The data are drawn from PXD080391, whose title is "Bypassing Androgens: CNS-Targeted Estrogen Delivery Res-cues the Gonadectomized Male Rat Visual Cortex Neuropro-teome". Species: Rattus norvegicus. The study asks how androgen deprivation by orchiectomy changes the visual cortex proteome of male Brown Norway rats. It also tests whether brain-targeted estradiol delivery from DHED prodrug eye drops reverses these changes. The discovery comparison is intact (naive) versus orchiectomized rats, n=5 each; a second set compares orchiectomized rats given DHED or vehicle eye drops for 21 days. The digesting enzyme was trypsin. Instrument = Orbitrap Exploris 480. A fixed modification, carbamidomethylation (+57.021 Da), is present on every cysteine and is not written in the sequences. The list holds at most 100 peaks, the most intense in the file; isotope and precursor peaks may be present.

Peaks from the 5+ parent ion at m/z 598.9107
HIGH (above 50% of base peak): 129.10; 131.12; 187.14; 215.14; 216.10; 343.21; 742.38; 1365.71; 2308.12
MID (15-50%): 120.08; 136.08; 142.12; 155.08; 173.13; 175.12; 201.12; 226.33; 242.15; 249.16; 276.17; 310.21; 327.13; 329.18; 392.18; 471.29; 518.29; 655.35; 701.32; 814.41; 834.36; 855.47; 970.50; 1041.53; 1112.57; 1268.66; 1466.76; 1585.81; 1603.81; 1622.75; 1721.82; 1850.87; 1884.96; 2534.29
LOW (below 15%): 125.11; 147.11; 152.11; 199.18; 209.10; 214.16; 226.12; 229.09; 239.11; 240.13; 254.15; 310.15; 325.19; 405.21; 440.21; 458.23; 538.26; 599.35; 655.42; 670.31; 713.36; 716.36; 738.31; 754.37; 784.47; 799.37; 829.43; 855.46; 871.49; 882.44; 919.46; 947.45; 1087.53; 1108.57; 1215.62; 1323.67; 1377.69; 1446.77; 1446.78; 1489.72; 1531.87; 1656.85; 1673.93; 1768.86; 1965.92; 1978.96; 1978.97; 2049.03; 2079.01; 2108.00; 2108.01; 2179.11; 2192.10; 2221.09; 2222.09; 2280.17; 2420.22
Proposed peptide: LQSQLLSIEKEVDEYKNFRPDDPAR, 99%
Precursor mass error: +0.9 ppm
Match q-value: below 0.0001
Labelled peaks: 120.08 = imm(F), 136.08 = imm(Y), 175.12 = y1, 214.16 = a2, 242.15 = b2, 329.18 = b3, 343.21 = y3, 440.21 = b4-NH3, 458.23 = y4, 670.31 = y6, 754.37 = y12²⁺, 1087.53 = y9, 1215.62 = y10, 1466.76 = b13-NH3, 1489.72 = y12-H2O, 1622.75 = y13, 1721.82 = y14, 1850.87 = y15, 1978.96 = y16, 2108.01 = y17, 2221.09 = y18, 2222.09 = y18 iso1, 2308.12 = y19, 2534.29 = y21
Likely interfering peptide: LTLYDIAHTPGVAADLSHIETR, charge 4, m/z 599.07; its peaks: 215.14 = b2, 276.17 = y2, 405.21 = y3, 518.29 = y4, 655.35 = y5, 742.38 = y6, 855.47 = y7, 970.50 = y8, 1041.53 = y9, 1112.57 = y10, 1268.66 = y12, 1365.71 = y13, 1603.81 = y15, 2179.11 = y20, 2280.17 = y21